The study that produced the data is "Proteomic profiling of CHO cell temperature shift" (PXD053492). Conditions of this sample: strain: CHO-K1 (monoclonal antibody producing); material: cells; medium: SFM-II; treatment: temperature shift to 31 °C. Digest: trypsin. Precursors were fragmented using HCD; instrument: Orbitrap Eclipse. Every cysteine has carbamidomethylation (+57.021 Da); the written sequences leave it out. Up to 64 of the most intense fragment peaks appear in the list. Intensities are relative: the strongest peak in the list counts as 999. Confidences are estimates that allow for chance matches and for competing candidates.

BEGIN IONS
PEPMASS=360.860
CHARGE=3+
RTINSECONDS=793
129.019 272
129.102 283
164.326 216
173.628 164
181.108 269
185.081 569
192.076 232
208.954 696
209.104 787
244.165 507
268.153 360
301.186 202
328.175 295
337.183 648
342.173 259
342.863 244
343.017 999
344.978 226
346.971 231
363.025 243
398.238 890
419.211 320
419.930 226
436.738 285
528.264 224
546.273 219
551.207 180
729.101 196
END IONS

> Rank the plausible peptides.
1) AHVTHHPGPK | almost certain

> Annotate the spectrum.
ion	m/z
y1-H2O+	129.102
a2+	181.108
b2+	209.104
y2+	244.165
y5++	268.153
y3+	301.186
y9+++	337.183
b6++	342.173
y4+	398.238
b8++	419.211
y8++	436.738
b5-H2O+	528.264
b5+	546.273